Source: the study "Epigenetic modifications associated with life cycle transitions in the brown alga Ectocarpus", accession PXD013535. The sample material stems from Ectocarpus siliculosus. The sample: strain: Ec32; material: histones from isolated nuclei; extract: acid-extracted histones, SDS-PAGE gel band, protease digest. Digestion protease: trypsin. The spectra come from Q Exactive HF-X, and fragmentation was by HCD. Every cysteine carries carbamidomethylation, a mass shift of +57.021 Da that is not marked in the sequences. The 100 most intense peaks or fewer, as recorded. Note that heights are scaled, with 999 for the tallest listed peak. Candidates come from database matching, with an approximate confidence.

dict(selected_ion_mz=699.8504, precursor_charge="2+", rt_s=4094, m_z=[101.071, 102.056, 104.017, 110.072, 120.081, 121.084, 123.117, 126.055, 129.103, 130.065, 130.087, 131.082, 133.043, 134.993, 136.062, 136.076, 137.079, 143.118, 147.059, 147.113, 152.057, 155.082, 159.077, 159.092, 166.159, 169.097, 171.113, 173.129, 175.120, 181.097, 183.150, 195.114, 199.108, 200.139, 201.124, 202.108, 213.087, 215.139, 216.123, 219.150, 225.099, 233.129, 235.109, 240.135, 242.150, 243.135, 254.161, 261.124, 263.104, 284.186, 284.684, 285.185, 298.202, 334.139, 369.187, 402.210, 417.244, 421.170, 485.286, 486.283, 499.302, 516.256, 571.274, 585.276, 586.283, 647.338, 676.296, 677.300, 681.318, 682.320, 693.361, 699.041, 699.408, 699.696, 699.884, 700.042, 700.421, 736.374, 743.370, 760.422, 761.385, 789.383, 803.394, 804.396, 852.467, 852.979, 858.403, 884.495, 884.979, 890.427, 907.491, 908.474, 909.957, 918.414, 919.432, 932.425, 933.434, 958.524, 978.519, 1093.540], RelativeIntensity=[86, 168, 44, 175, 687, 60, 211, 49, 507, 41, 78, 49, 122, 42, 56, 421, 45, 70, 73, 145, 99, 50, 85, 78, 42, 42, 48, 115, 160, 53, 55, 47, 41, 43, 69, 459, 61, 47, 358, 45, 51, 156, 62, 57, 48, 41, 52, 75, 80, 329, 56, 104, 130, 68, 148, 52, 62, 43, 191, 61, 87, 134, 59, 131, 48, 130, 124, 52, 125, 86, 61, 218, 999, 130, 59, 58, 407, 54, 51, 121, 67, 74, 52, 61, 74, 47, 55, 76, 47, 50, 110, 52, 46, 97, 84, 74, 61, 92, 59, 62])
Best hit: ASFDAFLTEAQAK
Estimated probability: 99%
Modifications: none
Chemical formula: C63H95N15O21
Monoisotopic mass: 1397.6827 Da
Precursor error: +2.5 ppm
Share of listed intensity explained: 22%
Bonds covered: 7 of 12
Species: Ectocarpus siliculosus
Precursor neutral mass: 1397.686 Da
Residues the ladder does not order: A1-S2, F3-D4, T8-E9, A10-A12
Peaks accounted for:
y1	147.113
y4	417.244
y6	647.338
y7	760.422
y8	907.491
y9	978.519
b2	159.077
b4	421.170
y1-H2O	129.103
y1-NH3	130.087
y2-H2O	200.139
y2-NH3	201.124
a2	131.082
Q immonium	101.071
E immonium	102.056
F immonium	120.081
F immonium M+1	121.084